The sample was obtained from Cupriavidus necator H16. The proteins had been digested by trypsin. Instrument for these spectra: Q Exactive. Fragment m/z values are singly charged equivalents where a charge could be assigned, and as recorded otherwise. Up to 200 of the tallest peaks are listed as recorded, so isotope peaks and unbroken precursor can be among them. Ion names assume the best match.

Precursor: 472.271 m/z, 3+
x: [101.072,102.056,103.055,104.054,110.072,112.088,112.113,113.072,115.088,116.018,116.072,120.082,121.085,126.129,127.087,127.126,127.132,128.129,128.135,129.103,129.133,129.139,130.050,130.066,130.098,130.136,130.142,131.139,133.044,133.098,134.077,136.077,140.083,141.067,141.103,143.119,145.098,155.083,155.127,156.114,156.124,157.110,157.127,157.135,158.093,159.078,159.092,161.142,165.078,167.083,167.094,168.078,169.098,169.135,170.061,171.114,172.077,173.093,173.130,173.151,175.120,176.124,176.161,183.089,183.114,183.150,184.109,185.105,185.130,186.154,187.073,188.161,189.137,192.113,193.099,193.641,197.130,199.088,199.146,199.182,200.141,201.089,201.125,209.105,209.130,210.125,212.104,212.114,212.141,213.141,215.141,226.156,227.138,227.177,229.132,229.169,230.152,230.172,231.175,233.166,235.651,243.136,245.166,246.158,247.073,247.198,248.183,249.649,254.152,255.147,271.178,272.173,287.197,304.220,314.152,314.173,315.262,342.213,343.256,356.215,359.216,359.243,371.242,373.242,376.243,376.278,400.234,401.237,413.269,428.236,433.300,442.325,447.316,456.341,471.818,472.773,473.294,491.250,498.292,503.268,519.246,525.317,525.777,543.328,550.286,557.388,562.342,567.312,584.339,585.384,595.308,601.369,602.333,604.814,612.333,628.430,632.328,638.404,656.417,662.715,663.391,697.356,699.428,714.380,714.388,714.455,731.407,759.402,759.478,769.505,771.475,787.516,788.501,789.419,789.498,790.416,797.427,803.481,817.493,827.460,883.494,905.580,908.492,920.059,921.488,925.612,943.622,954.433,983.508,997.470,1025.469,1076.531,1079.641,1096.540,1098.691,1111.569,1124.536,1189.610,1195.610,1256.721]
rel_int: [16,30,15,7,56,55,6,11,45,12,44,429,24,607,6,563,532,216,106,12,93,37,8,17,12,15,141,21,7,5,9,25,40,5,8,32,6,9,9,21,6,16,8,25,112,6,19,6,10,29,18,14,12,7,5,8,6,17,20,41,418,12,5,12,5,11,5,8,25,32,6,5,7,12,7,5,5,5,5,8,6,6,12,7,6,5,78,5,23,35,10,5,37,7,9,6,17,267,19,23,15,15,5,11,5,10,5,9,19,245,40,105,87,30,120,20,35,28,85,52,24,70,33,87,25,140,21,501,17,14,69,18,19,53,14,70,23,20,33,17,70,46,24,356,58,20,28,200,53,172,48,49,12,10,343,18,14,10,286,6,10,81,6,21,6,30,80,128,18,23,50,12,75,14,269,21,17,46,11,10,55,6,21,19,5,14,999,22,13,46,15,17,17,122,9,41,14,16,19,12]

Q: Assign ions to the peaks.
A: 175.120 = y1 | 272.173 = y2 | 371.242 = y3 | 543.328 = y5 | 656.417 = y6 | 803.481 = y7 | 287.197 = b1 | 401.237 = b2 | 498.292 = b3 | 612.333 = b4 | 759.402 = b5 | 157.110 = y1-H2O | 158.093 = y1-NH3 | 255.147 = y2-NH3 | 525.317 = y5-H2O | 638.404 = y6-H2O | 595.308 = b4-NH3 | 373.242 = a2 | 584.339 = a4 | 731.407 = a5 | 145.098 = internal AT-CO | 155.083 = internal AT-H2O | 157.135 = internal LA-CO | 169.135 = internal VP-CO | 173.093 = internal AT | 173.130 = internal TV-CO | 183.114 = internal TV-H2O | 184.109 = internal NP-CO | 185.130 = internal LA | 197.130 = internal VP | 201.125 = internal TV | 212.104 = internal NP | 112.088 = immonium R-NH3 | 120.082 = immonium F | 230.172 = intact tag | 126.129 = reporter | 127.126 = reporter | 127.132 = reporter | 128.129 = reporter | 128.135 = reporter | 129.133 = reporter | 129.139 = reporter | 130.136 = reporter | 130.142 = reporter | 131.139 = reporter | 121.085 = immonium F iso1 | 176.124 = y1 iso1 | 231.175 = intact tag iso1

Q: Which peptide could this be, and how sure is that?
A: (+229.16)-GNPNFLATVPR
Confidence: high

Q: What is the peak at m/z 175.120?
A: Ion: y1. m/z: 175.120. Corresponds to the last residue (R), charge 1+.

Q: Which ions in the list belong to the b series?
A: b1, b2, b3, b4 and b5.

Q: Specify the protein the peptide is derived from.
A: Aminotransferase (asdA, Q0K7D7), residues 39 to 49.

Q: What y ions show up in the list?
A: y1, y2, y3, y5, y6 and y7.